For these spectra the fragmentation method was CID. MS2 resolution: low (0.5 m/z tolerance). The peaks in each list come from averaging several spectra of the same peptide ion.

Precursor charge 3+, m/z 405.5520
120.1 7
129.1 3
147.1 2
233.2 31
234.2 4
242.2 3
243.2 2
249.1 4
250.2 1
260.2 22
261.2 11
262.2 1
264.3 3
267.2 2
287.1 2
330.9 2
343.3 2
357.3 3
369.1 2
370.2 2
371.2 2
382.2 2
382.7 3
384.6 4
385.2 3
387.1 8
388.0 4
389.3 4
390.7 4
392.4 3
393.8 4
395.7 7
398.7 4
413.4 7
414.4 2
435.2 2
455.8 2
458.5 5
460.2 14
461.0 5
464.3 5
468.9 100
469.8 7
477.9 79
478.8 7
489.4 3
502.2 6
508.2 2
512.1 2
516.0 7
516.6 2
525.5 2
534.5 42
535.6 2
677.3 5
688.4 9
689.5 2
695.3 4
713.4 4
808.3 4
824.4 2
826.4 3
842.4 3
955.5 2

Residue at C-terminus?
Lysine, K.

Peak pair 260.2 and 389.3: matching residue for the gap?
The two peaks differ by 129.1; this matches glutamate (E), residue mass 129.0.

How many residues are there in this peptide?
It contains 10 residues.

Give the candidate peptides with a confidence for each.
* FIEHGEIELK (99%)

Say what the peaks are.
y1 (147.1), y2 (260.2), y3 (389.3), y6 (688.4), y7^2 (413.4), y8^2 (477.9), y9^2 (534.5), b6 (713.4), b6^2 (357.3), b7 (826.4), b8 (955.5), y1-H2O (129.1), y2-H2O (242.2), y3-H2O (371.2), y8-H2O^2 (468.9), b6-H2O (695.3), a2 (233.2), y6 M+1 (689.5)

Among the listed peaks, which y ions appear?
y1, y2, y3, y6, y7, y8 and y9.

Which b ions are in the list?
b6, b7 and b8.

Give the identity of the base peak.
Ion: y8-H2O^2. m/z: 468.9. Corresponds to the last 8 residues (EHGEIELK), charge 2+ after loss of water.